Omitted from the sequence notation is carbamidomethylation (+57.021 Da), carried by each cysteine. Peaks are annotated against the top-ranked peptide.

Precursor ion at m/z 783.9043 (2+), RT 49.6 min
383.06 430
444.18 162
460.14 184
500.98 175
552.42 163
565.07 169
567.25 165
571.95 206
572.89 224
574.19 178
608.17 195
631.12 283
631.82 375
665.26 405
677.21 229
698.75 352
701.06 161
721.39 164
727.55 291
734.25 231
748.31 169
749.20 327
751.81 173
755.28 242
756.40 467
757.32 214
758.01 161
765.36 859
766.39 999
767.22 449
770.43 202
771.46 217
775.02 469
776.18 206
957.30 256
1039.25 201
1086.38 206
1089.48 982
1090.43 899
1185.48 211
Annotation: y6 665.26, y10 1089.48, y13++ +YGS 698.75, y14++ +G 727.55, b5-H2O 460.14, b8-H2O 771.46, prec-H2O++ 775.02
Leading candidate: IGYGSPLTLTDTSNK [90%]
PTMs: none; Chemical formula: C68H111N17O25; Calculated monoisotopic mass: 1565.7937 Da; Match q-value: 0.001; Residues whose order the peaks leave open: Y3-S5, P6-L9, T10-K15

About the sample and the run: Peptides were produced with trypsin as the protease. MS2 fragmentation method: CID. Low-resolution MS/MS; allow 0.5 m/z on fragment masses.